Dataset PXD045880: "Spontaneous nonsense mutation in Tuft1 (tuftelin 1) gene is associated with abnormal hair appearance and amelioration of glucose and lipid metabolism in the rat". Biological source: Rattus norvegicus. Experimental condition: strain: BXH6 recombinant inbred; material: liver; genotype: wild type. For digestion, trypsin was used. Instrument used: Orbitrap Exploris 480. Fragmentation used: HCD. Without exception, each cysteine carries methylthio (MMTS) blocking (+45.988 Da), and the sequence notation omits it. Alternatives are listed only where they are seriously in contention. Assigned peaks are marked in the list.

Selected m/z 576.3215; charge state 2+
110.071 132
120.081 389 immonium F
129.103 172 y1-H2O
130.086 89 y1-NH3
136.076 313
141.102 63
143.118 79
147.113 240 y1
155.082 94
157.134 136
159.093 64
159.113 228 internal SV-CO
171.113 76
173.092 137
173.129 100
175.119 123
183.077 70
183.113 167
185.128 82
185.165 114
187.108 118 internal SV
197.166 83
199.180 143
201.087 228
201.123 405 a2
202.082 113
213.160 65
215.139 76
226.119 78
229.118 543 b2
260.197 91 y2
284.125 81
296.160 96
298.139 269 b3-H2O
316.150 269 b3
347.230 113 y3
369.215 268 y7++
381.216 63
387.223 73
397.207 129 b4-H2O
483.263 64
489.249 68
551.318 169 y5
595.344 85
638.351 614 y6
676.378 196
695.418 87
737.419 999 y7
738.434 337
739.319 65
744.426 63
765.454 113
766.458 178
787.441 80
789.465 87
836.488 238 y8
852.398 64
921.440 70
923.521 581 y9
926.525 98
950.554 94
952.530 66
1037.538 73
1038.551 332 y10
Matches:
1) LDSVVSGFSLK | secure, 99%
Mods: none | Molecular formula: C52H86N12O17 | Mass error: +4.4 ppm | Intensity explained: 57% | Bond coverage: 9 of 10 | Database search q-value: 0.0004 | Protein's organism: Rattus norvegicus | Precursor neutral mass: 1150.628 Da | Stretches of unproven order: G7-F8